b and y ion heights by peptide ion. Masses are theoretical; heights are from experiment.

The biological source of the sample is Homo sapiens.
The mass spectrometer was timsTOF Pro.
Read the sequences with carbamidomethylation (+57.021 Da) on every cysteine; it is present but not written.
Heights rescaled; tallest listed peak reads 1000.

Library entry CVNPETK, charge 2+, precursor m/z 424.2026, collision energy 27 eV
```
248.160 328 <y2>
260.106 364 <b2>
374.149 482 <b3>
377.203 316 <y3>
474.256 411 <y4>
588.299 1000 <y5>
687.367 340 <y6>
701.292 150 <b6>
```

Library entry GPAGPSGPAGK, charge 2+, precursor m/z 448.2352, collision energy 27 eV
```
204.134 35 <y2>
226.119 45 <b3>
275.171 71 <y3>
283.140 13 <b4>
372.224 204 <y4>
380.193 28 <b5>
429.246 215 <y5>
467.225 89 <b6>
516.278 177 <y6>
524.246 44 <b7>
613.330 532 <y7>
621.299 18 <b8>
670.352 1000 <y8>
692.336 39 <b9>
741.389 609 <y9>
749.358 39 <b10>
838.442 16 <y10>
```

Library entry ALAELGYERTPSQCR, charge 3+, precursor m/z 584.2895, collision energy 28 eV
```
598.777 738 <y9 2+>
627.288 400 <y10 2+>
683.830 724 <y11 2+>
748.352 766 <y12 2+>
783.870 1000 <y13 2+>
788.875 469 <b14 2+>
847.420 538 <b8>
1196.548 697 <y9>
```

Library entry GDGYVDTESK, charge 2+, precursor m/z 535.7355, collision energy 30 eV
```
234.145 334 <y2>
363.187 239 <y3>
464.235 555 <y4>
579.262 349 <y5>
678.330 1000 <y6>
841.394 331 <y7>
898.415 651 <y8>
```

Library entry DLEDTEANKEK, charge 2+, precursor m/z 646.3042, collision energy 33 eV
```
229.118 613 <b2>
358.161 485 <b3>
404.250 632 <y3>
518.293 583 <y4>
574.235 491 <b5>
589.330 380 <y5>
703.278 638 <b6>
718.373 583 <y6>
819.421 546 <y7>
934.448 540 <y8>
1063.490 1000 <y9>
```

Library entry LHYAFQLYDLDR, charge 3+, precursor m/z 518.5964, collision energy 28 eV
```
403.230 454 <y3>
414.214 460 <b3>
485.251 342 <b4>
518.257 467 <y4>
632.319 908 <b5>
681.320 730 <y5>
794.404 1000 <y6>
873.462 388 <b7>
```

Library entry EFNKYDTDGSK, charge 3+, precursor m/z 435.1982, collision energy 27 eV
```
234.145 731 <y2>
291.166 359 <y3>
406.193 377 <y4>
457.217 893 <y8 2+>
507.241 480 <y5>
579.241 390 <b10 2+>
622.268 1000 <y6>
785.331 592 <y7>
913.426 395 <y8>
```

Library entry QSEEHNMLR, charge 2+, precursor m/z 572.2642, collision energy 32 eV
```
288.203 861 <y2>
419.243 277 <y3>
474.183 1000 <b4>
533.286 700 <y4>
611.242 392 <b5>
670.345 815 <y5>
799.388 984 <y6>
928.431 469 <y7>
1015.463 831 <y8>
```

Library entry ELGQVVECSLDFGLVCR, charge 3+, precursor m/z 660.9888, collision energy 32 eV
```
376.200 1000 <y6 2+>
428.214 382 <b4>
434.218 188 <y3>
527.282 454 <b5>
547.302 416 <y4>
604.324 425 <y5>
626.351 338 <b6>
678.308 280 <y11 2+>
751.392 531 <y6>
755.393 232 <b7>
777.376 256 <y13 2+>
866.419 208 <y7>
979.503 377 <y8>
1002.456 324 <b9>
1066.535 440 <y9>
1230.567 343 <b11>
1355.608 217 <y11>
```

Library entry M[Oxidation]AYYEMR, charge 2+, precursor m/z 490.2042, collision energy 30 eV
```
306.159 695 <y2>
382.143 382 <b3>
435.202 352 <y3>
598.265 1000 <y4>
761.329 580 <y5>
832.366 301 <y6>
```

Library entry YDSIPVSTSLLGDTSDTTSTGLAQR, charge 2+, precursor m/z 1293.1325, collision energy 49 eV
```
374.215 1000 <y3>
544.320 868 <y5>
645.368 934 <y6>
762.367 945 <b7>
833.448 561 <y8>
1237.602 549 <y12>
1409.650 890 <y14>
```

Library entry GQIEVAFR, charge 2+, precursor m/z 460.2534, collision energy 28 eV
```
299.171 311 <b3>
393.224 622 <y3>
428.214 401 <b4>
492.293 396 <y4>
621.336 1000 <y5>
734.420 904 <y6>
```

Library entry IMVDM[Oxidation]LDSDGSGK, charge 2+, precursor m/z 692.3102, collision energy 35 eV
```
344.200 885 <b3>
665.274 1000 <y7>
719.347 1000 <b6>
778.358 562 <y8>
925.393 427 <y9>
1040.420 521 <y10>
1139.489 750 <y11>
```

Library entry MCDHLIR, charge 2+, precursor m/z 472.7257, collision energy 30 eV
```
288.203 371 <y2>
401.287 542 <y3>
538.346 1000 <y4>
544.164 245 <b4>
653.373 352 <y5>
813.404 498 <y6>
```